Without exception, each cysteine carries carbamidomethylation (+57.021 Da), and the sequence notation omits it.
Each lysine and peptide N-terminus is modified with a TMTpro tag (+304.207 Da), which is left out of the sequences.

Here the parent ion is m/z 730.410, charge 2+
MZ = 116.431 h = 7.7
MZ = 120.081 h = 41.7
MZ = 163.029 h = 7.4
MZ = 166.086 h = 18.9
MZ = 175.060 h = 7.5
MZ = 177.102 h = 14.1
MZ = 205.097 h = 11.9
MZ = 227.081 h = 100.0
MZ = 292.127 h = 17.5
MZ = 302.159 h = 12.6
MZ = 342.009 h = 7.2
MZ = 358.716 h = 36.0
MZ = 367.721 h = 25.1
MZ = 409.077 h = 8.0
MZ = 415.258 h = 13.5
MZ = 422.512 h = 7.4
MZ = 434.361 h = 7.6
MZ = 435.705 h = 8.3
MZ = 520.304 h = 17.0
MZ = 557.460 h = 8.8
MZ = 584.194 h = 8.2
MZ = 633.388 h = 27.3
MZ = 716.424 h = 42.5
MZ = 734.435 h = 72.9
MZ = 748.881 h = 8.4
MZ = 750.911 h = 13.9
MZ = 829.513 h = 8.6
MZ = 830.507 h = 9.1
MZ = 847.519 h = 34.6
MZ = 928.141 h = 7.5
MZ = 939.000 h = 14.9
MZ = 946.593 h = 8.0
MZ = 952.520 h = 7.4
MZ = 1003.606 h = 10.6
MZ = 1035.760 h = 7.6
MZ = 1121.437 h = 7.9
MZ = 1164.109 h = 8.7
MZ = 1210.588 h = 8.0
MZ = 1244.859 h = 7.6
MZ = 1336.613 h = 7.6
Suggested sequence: GGTITLVGFGSF
How sure: 0.99
Other possibilities: none
PTMs: only the fixed ones; Elemental formula: C62[13C]7H107N13[15N]2O19; Matched intensity: 47%; Bond coverage: 7 of 11; Observed mass: 1458.805 Da; Specificity: one end was not made by the enzyme; Order taken from the database: G1-T3, F9-S11
Identified fragments:
Imm-F	120.081
y_1	166.086
int(GF-CO)	177.102
int(GF)	205.097
y_3-H2O	292.127
b_3	520.304
b_4	633.388
b_5-H2O	716.424
b_5	734.435
b_6-H2O	829.513
b_6	847.519
b_7	946.593
b_8	1003.606

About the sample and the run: Digestion protease: trypsin. MS used: Orbitrap Exploris 480. Fragment m/z values are singly charged equivalents where a charge could be assigned, and as recorded otherwise.